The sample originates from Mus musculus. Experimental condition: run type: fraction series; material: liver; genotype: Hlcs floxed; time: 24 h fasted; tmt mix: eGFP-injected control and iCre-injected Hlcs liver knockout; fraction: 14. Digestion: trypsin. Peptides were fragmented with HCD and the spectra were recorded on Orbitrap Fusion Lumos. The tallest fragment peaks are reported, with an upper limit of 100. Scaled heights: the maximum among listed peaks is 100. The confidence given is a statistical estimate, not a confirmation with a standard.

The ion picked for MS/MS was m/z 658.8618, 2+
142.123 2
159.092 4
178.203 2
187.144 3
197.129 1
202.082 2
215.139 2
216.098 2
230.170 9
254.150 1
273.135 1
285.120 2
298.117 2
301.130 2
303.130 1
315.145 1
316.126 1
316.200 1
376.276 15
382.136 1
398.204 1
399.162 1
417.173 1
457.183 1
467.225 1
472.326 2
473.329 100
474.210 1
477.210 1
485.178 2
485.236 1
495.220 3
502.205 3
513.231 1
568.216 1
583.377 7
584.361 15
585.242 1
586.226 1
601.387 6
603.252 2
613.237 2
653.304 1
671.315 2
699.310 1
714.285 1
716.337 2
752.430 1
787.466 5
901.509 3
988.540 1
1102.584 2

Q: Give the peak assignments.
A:
W immonium 159.092
a2 187.144
b2-H2O 197.129
internal-SN 202.082
b2 215.139
internal-TGG 216.098
cleaved tag 230.170
b3-H2O 254.150
internal-NW-CO 273.135
internal-NW 301.130
internal-TGGS 303.130
internal-WQ 315.145
internal-GGSN 316.126
y1 376.276
b5-H2O 398.204
y2 473.329
b6-NH3 513.231
y3-H2O 583.377
y3-NH3 584.361
y3 601.387
b7-NH3 699.310
b7 716.337
y4 787.466
y5 901.509
y6 988.540
y8 1102.584

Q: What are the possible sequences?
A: LTGGSNWQPK[TMT6plex] (99%)

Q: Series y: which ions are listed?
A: y1, y2, y3, y4, y5, y6 and y8.

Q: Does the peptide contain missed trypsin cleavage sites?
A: Zero.

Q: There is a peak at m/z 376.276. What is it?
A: m/z 376.276 is y1: the last residue (K), charge 1+.